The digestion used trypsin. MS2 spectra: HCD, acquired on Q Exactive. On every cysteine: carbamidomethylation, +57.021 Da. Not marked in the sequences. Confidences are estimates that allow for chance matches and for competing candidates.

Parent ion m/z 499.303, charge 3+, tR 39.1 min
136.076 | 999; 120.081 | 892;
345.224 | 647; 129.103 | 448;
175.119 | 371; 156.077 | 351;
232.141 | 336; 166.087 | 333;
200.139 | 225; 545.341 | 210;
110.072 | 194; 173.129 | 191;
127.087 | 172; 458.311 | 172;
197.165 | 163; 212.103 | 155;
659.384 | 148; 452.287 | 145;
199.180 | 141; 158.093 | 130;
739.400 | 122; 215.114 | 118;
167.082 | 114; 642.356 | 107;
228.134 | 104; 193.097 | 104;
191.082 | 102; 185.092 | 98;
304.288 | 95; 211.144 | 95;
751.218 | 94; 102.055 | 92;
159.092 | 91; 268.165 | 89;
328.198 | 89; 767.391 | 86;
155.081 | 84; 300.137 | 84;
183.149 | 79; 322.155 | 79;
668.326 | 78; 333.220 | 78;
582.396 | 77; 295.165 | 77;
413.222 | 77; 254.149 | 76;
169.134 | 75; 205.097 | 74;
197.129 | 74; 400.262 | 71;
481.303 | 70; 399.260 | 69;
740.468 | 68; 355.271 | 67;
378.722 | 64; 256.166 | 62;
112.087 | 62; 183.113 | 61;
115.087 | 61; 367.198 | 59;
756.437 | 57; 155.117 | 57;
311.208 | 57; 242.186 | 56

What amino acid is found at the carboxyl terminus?
Arginine [R].

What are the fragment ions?
y1+ +R 175.119
y2+ +G 232.141
y3+ +I 345.224
y4+ +I 458.311
y5+ +S 545.341
y6+ +N 659.384
y7+ +P 756.437
y7++ 378.722
b2+ +KL 242.186
b3+ +I 355.271
b5+ +NL 582.396
b7+ +TG 740.468
y1-NH3+ 158.093
y2-NH3+ 215.114
y3-NH3+ 328.198
y6-NH3+ 642.356
b3-H2O++ 169.134
b4-NH3+ 452.287
b6-H2O++ 333.220
immonium R-NH3 112.087

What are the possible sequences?
- KLINLTGPNSIIGR - 99%

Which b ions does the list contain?
b2, b3, b5 and b7.

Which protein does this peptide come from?
superoxide dismutase (A0A1I8GP50), residues 101 to 114 (other genes whose proteins hold it: 3).